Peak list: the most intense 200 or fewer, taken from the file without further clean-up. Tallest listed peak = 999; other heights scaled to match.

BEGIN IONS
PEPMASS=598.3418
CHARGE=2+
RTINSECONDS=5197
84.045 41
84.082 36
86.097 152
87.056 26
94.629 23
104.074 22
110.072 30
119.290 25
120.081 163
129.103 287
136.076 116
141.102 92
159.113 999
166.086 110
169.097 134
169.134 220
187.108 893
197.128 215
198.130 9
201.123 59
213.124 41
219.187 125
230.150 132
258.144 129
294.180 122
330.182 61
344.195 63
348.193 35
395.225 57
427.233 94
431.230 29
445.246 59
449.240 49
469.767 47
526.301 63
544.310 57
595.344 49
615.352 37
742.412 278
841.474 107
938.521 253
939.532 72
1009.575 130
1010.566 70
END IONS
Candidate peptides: {"SVAPVFTVTKF": "99%"}
Elemental formula: C58H90N12O15
Error: +3.5 ppm
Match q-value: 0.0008
Protein: Magnesium transporter MRS2 homolog, mitochondrial (MRS2, Q9HD23)
Protein positions: 81-91
Organism: Homo sapiens
What each peak is: 166.086 -> y1, 294.180 -> y2, 395.225 -> y3, 595.344 -> y5, 742.412 -> y6, 841.474 -> y7, 938.521 -> y8, 469.767 -> y8²⁺, 1009.575 -> y9, 187.108 -> b2, 258.144 -> b3, 169.097 -> b2-H2O, 159.113 -> a2, 230.150 -> a3, 169.134 -> int PV-CO, 197.128 -> int PV, 201.123 -> int TV, 330.182 -> int VFT-H2O, 344.195 -> int PVF, 348.193 -> int VFT, 445.246 -> int PVFT, 449.240 -> int FTVT, 544.310 -> int PVFTV, 84.082 -> immonium K-NH3, 120.081 -> immonium F, 198.130 -> int PV iso1, 939.532 -> y8 iso1

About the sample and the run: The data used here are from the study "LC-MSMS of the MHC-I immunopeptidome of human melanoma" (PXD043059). The sample was taken from Homo sapiens. Sample details: extract: MHC class I immunoprecipitated peptides. Peptides analyzed as is, no protease digest. The mass spectrometer was orbitrap.